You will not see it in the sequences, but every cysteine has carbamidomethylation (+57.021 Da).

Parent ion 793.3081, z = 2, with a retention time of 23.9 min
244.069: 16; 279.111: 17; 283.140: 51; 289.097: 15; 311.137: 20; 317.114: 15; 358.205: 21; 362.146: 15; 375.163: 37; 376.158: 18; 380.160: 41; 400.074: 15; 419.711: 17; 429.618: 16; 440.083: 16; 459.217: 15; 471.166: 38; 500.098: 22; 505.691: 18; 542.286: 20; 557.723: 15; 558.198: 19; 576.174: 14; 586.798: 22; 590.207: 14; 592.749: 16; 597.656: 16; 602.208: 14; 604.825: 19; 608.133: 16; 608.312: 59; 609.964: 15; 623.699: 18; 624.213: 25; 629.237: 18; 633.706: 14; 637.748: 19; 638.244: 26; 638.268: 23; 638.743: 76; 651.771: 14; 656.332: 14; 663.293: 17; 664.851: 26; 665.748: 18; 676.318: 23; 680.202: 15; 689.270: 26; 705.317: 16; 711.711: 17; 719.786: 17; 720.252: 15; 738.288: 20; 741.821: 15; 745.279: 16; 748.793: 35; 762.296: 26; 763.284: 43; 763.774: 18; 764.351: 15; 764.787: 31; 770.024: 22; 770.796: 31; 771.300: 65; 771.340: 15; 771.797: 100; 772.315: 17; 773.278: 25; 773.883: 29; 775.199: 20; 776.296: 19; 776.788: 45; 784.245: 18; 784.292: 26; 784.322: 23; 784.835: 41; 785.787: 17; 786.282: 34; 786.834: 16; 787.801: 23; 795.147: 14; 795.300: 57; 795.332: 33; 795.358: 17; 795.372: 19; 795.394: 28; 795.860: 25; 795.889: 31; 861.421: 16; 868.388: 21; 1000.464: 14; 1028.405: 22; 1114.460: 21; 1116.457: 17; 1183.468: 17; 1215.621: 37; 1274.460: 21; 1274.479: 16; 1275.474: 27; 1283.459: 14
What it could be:
1) FYCSCYTN(-nh3)LSCK (very low)
What each peak is: 283.140 a2; 311.137 b2; 376.158 y3-18; 471.166 b3; 558.198 b4; 629.237 y10-18(2+); 638.244 y10(2+); 705.317 y6; 784.292 p-18(2+); 868.388 y7; 1028.405 y8; 1275.474 y10

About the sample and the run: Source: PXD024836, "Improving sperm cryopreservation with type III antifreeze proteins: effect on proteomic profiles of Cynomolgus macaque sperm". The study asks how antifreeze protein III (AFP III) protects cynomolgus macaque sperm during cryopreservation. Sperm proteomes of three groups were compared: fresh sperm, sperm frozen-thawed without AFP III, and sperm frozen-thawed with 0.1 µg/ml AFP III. Conditions of this sample: organism: Macaca fascicularis; material: sperm. For digestion, trypsin was used. Instrument used: timsTOF Pro.